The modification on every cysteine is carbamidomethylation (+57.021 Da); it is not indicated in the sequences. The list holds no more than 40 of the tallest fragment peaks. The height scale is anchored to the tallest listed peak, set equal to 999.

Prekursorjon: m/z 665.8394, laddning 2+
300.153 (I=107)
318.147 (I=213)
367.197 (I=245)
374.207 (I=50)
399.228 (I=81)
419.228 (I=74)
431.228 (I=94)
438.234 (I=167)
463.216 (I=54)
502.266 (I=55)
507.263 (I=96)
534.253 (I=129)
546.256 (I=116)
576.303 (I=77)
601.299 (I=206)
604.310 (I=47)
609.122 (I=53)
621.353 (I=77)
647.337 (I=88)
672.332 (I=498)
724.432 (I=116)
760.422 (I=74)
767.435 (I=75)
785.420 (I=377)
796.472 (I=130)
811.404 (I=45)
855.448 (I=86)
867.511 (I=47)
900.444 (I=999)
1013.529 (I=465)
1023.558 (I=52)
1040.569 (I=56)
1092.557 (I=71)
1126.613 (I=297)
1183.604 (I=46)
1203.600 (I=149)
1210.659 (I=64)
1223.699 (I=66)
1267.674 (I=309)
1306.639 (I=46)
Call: GM(ox)LLDLAYAYGK
Conf.: very strong
Elemental formula: C61H95N13O18S
Theoretical neutral mass: 1329.6639 Da
Bonds covered: 8 of 11
Protein match: FAST kinase domain-containing protein 4 (Tbrg4, Q91YM4)
Organism: Mus musculus
Assigned peaks:
ion	m/z
y8	900.44
y6	672.33
y9	1013.53
y7	785.42
y10	1126.61
y3	367.20
b3	318.15
y5	601.30
y4	438.23
b5	546.26
DLA internal	300.15
y9++	507.26
b4	431.23
LAYA internal	419.23
DLAY internal	463.22
M(ox)LL internal	374.21

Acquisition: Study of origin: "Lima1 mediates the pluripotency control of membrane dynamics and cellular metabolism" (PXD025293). Organism of origin: Mus musculus. Experimental condition: treatment: proximity-dependent biotinylation of Lima1 interactors; extract: anti-biotin antibody enrichment of biotinylated peptides. Digest: trypsin. Instrument | timsTOF Pro. Fragments with a clear isotope pattern were recalculated as singly charged ions.